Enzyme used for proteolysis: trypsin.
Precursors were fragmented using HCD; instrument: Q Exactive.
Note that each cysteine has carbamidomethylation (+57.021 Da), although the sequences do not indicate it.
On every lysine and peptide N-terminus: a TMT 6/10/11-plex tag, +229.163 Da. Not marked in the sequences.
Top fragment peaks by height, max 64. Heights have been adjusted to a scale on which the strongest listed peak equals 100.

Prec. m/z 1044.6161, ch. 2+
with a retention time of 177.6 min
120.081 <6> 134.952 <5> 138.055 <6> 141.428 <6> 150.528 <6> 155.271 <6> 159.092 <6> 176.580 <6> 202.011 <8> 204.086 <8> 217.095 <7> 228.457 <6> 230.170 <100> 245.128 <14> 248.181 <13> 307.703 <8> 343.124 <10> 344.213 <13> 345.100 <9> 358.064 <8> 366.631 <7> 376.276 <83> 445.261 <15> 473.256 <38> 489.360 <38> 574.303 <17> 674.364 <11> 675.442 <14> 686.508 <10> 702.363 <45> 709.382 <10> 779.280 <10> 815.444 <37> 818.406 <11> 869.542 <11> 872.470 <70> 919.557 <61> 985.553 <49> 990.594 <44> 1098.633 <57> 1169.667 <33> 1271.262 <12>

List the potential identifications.
1) NETQLGIIAPFWLK (confident)

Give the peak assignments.
120.081: imm F, 159.092: imm W, 230.170: intact tag, 245.128: PF internal, 344.213: b1, 376.276: y1, 445.261: a2, 473.256: b2, 489.360: y2, 574.303: b3, 674.364: a4, 675.442: y3, 702.363: b4, 815.444: b5, 872.470: b6, 919.557: y5, 985.553: b7, 990.594: y6, 1098.633: b8, 1169.667: b9

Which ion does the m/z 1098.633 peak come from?
The peak at m/z 1098.633 is assigned to b8, which represents the first 8 residues (NETQLGII), charge 1+.

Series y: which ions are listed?
y1, y2, y3, y5 and y6.